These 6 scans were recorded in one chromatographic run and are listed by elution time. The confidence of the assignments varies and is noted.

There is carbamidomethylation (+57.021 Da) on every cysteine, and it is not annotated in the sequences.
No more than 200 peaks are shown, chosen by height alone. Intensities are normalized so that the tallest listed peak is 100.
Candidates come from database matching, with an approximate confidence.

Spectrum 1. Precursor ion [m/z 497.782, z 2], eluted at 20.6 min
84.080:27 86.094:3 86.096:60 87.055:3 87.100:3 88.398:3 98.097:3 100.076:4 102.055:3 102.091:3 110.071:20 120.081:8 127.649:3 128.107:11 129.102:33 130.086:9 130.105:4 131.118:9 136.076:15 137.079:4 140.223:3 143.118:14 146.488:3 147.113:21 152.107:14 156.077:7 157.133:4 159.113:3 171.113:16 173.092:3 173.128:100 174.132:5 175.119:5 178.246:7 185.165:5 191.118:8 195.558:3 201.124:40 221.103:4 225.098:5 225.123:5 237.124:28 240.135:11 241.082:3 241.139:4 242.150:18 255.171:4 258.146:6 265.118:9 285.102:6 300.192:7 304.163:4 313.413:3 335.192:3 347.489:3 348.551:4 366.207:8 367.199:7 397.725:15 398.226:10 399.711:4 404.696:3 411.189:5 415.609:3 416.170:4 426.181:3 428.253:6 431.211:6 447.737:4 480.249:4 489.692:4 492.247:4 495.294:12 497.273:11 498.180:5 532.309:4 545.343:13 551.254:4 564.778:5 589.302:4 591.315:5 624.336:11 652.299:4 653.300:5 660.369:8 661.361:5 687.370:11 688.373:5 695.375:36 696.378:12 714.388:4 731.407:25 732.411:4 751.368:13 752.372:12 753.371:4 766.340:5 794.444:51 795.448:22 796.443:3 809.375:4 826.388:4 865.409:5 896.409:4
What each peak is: 147.113 -> y1, 367.199 -> y3, 495.294 -> y4, 624.336 -> y5, 695.375 -> y6, 794.444 -> y7, 397.725 -> y7++, 201.124 -> b2, 300.192 -> b3, 129.102 -> y1-H2O, 130.086 -> y1-NH3, 173.128 -> a2, 143.118 -> int VA-CO, 171.113 -> int VA, 240.135 -> int EK-H2O, 258.146 -> int EK, 428.253 -> int VAEK, 492.247 -> int AEKY, 84.080 -> immonium K-NH3, 86.096 -> immonium L/I, 102.055 -> immonium E, 136.076 -> immonium Y, 87.100 -> immonium L/I M+1, 130.105 -> y1-H2O M+1, 137.079 -> immonium Y M+1, 174.132 -> a2 M+1, 241.139 -> int EK-H2O M+1, 398.226 -> y7++ M+1, 696.378 -> y6 M+1, 795.448 -> y7 M+1
Leading candidate: SIVAEKYGK
Estimated probability: 99%
PTMs: none | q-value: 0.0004 | Protein: Triosephosphate isomerase (tpiA, A0A2M8TS90) | Neutral mass: 993.549 Da

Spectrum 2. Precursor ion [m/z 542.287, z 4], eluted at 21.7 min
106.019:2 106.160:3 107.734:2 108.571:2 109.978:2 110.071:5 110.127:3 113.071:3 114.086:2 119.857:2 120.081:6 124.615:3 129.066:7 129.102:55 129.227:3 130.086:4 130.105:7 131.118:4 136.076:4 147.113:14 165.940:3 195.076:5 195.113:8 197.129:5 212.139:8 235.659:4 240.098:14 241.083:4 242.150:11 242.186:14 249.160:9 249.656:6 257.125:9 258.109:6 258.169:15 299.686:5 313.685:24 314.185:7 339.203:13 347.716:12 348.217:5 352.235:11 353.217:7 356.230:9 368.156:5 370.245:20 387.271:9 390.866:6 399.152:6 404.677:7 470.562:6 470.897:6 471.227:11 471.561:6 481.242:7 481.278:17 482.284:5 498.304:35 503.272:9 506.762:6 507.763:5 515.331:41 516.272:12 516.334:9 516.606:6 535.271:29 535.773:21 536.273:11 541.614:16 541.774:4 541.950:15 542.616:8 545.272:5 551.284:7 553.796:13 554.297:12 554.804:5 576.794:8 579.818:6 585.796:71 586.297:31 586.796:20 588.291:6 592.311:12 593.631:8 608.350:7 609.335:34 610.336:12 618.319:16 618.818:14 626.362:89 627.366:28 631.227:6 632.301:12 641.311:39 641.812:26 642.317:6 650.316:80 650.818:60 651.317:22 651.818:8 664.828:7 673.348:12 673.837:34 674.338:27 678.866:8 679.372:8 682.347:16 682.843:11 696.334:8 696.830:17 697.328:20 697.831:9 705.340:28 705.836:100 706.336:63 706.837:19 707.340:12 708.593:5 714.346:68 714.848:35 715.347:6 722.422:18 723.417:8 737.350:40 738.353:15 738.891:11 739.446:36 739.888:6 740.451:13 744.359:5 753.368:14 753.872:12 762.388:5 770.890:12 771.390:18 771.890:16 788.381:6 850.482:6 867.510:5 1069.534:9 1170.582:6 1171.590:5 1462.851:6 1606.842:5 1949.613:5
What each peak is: 147.113 -> y1, 626.362 -> y5, 313.685 -> y5++, 739.446 -> b7, 714.346 -> b13++, 770.890 -> b14++, 129.102 -> y1-H2O, 130.086 -> y1-NH3, 481.242 -> y4-NH3, 608.350 -> y5-H2O, 609.335 -> y5-NH3, 632.301 -> y11-NH3++, 722.422 -> b7-NH3, 705.340 -> b13-H2O++, 705.836 -> b13-NH3++, 762.388 -> b14-NH3++, 110.071 -> immonium H, 120.081 -> immonium F, 136.076 -> immonium Y, 130.105 -> y1-H2O M+1, 314.185 -> y5++ M+1, 610.336 -> y5-NH3 M+1, 627.366 -> y5 M+1, 706.336 -> b13-NH3++ M+1, 706.837 -> b13-NH3++ M+2, 707.340 -> b13-NH3++ M+3, 714.848 -> b13++ M+1, 715.347 -> b13++ M+2, 740.451 -> b7 M+1, 771.390 -> b14++ M+1, 771.890 -> b14++ M+2
Leading candidate: LVIIGNEFDM[Oxidation]AHALKTSYK
Estimated probability: 60%
Alternatives: anything else (confidence 40%)
Neutral mass: 2165.119 Da

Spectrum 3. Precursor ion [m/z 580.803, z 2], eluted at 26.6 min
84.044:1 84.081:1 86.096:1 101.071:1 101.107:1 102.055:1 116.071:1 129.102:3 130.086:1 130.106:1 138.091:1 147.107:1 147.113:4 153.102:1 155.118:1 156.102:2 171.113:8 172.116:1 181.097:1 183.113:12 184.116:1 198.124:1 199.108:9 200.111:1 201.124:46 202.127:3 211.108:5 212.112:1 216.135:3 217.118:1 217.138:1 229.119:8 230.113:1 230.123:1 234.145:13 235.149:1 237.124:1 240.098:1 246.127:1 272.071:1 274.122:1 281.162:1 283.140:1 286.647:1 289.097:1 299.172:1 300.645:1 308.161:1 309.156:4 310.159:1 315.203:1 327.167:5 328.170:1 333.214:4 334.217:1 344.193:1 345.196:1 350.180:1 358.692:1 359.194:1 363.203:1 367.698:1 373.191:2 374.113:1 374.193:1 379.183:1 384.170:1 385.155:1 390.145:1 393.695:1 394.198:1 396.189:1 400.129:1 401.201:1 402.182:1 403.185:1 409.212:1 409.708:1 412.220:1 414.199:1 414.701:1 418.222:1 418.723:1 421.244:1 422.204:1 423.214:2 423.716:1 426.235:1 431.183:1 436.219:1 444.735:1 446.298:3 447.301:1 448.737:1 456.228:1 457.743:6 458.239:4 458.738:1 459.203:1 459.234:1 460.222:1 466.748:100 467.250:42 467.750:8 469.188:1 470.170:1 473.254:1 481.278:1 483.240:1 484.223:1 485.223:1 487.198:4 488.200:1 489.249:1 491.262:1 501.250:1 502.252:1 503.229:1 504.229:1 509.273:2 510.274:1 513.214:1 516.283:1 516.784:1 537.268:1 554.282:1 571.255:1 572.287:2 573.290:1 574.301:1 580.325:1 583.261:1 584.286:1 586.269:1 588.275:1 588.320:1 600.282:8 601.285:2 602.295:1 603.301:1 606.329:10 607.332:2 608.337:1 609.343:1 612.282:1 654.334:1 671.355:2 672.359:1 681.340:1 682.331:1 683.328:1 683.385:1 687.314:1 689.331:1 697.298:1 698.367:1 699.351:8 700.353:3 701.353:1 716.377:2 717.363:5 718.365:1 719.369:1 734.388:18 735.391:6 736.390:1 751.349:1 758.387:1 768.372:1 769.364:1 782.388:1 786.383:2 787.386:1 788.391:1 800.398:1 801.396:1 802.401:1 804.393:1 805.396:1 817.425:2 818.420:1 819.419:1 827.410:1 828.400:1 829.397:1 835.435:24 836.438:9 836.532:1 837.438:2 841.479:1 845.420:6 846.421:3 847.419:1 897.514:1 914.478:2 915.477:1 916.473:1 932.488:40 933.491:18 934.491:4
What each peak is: 147.113 -> y1, 234.145 -> y2, 333.214 -> y3, 446.298 -> y4, 606.329 -> y5, 734.388 -> y6, 367.698 -> y6++, 835.435 -> y7, 418.222 -> y7++, 932.488 -> y8, 466.748 -> y8++, 516.283 -> y9++, 229.119 -> b2, 828.400 -> b7, 129.102 -> y1-H2O, 130.086 -> y1-NH3, 216.135 -> y2-H2O, 217.118 -> y2-NH3, 315.203 -> y3-H2O, 588.320 -> y5-H2O, 716.377 -> y6-H2O, 717.363 -> y6-NH3, 358.692 -> y6-H2O++, 817.425 -> y7-H2O, 409.708 -> y7-NH3++, 914.478 -> y8-H2O, 457.743 -> y8-H2O++, 458.239 -> y8-NH3++, 211.108 -> b2-H2O, 308.161 -> b3-H2O, 409.212 -> b4-H2O, 537.268 -> b5-H2O, 697.298 -> b6-H2O, 102.055 -> a1, 201.124 -> a2, 800.398 -> a7, 572.287 -> p-NH3++, 171.113 -> int PT-CO, 181.097 -> int PT-H2O, 199.108 -> int PT, 230.113 -> int TQ, 246.127 -> int CL-CO, 274.122 -> int CL, 289.097 -> int QC, 309.156 -> int PTQ-H2O, 327.167 -> int PTQ, 373.191 -> int CLV, 390.145 -> int TQC, 402.182 -> int QCL, 426.235 -> int VPTQ, 460.222 -> int CLVS, 487.198 -> int PTQC, 501.250 -> int QCLV, 503.229 -> int TQCL, 600.282 -> int PTQCL, 699.351 -> int PTQCLV, 84.044 -> immonium E-H2O, 84.081 -> immonium K-NH3, 86.096 -> immonium L/I, 101.071 -> immonium Q, 101.107 -> immonium K, 130.106 -> y1-H2O M+1, 172.116 -> int PT-CO M+1, 200.111 -> int PT M+1, 202.127 -> a2 M+1, 212.112 -> b2-H2O M+1, 217.138 -> y2-H2O M+1, 230.123 -> b2 M+1, 235.149 -> y2 M+1, 310.159 -> int PTQ-H2O M+1, 328.170 -> int PTQ M+1, 334.217 -> y3 M+1, 359.194 -> y6-H2O++ M+1, 374.193 -> int CLV M+1, 403.185 -> int QCL M+1, 418.723 -> y7++ M+1, 447.301 -> y4 M+1, 458.738 -> y8-NH3++ M+1, 467.250 -> y8++ M+1, 467.750 -> y8++ M+2, 488.200 -> int PTQC M+1, 502.252 -> int QCLV M+1, 504.229 -> int TQCL M+1, 516.784 -> y9++ M+1, 601.285 -> int PTQCL M+1, 607.332 -> y5 M+1, 608.337 -> y5 M+2, 609.343 -> y5 M+3, 700.353 -> int PTQCLV M+1, 701.353 -> int PTQCLV M+2, 718.365 -> y6-NH3 M+1, 719.369 -> y6-NH3 M+2, 735.391 -> y6 M+1, 736.390 -> y6 M+2, 829.397 -> b7 M+1, 836.438 -> y7 M+1, 837.438 -> y7 M+2, 915.477 -> y8-H2O M+1, 916.473 -> y8-H2O M+2, 933.491 -> y8 M+1, 934.491 -> y8 M+2
Leading candidate: EVPTQCLVSK
Estimated probability: 99%
PTMs: only the fixed ones | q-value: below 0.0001 | Protein: Uncharacterized protein (CUB97_08005, A0A2D3M5J7) | Neutral mass: 1159.591 Da

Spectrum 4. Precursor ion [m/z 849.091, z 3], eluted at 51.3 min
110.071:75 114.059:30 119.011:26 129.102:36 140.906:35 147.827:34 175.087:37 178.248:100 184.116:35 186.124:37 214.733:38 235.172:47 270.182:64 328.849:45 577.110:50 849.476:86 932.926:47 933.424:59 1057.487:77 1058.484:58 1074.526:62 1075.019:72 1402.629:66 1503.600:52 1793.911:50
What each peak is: 1057.487 -> y9, 1402.629 -> y12, 932.926 -> y16++, 1074.526 -> y19++, 270.182 -> b3, 186.124 -> y2-H2O, 129.102 -> a2, 933.424 -> y16++ M+1, 1058.484 -> y9 M+1, 1075.019 -> y19++ M+1
Leading candidate: VGLQGIIDAYLGKCPESFTYEGK
Estimated probability: 60%
Alternatives: anything else (confidence 40%)
Neutral mass: 2544.251 Da

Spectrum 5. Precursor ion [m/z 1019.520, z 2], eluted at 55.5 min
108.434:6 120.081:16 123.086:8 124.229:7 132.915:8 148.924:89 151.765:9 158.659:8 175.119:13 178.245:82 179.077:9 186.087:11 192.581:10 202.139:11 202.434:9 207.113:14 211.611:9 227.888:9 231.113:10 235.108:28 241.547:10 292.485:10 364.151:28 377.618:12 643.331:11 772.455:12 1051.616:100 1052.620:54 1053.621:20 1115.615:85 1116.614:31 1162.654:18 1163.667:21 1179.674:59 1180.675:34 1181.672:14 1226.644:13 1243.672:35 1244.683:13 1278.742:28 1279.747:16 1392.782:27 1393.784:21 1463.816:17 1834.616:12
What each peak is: 175.119 -> y1, 772.455 -> y6, 1115.615 -> y9, 1243.672 -> y10, 235.108 -> b2, 364.151 -> b3, 1051.616 -> y9-CH4SO, 1179.674 -> y10-CH4SO, 1226.644 -> y10-NH3, 1278.742 -> y11-CH4SO, 1392.782 -> y12-CH4SO, 1463.816 -> y13-CH4SO, 207.113 -> a2, 120.081 -> immonium F, 1052.620 -> y9-CH4SO M+1, 1053.621 -> y9-CH4SO M+2, 1116.614 -> y9 M+1, 1180.675 -> y10-CH4SO M+1, 1181.672 -> y10-CH4SO M+2, 1244.683 -> y10 M+1, 1279.747 -> y11-CH4SO M+1, 1393.784 -> y12-CH4SO M+1
Leading candidate: SFEFANVQPVM[Oxidation]IEELLR
Estimated probability: 90%
PTMs: oxidation on M11 | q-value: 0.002 | Neutral mass: 2037.025 Da

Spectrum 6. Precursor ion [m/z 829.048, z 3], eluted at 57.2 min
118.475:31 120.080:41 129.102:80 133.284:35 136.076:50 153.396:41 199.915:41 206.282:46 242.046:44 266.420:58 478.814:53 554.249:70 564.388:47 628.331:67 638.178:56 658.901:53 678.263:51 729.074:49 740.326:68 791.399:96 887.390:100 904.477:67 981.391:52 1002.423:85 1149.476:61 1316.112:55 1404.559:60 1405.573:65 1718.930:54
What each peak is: 554.249 -> y4, 740.326 -> y5, 887.390 -> y6, 1002.423 -> y7, 1149.476 -> y8, 628.331 -> b6, 791.399 -> b7, 904.477 -> b8, 129.102 -> y1-H2O, 120.080 -> immonium F, 136.076 -> immonium Y
Leading candidate: DKAEAIYLLGDM[Oxidation]FDFWDEYK
Estimated probability: 90%
PTMs: oxidation on M12 | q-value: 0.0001 | Neutral mass: 2484.122 Da

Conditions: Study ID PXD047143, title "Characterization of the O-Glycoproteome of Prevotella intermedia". The sample analysed here came from Prevotella intermedia ATCC 25611 = DSM 20706. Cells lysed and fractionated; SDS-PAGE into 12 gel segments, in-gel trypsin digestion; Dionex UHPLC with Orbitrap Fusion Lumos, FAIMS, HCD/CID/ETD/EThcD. Digest: trypsin. MS/MS acquired on Orbitrap Fusion Lumos.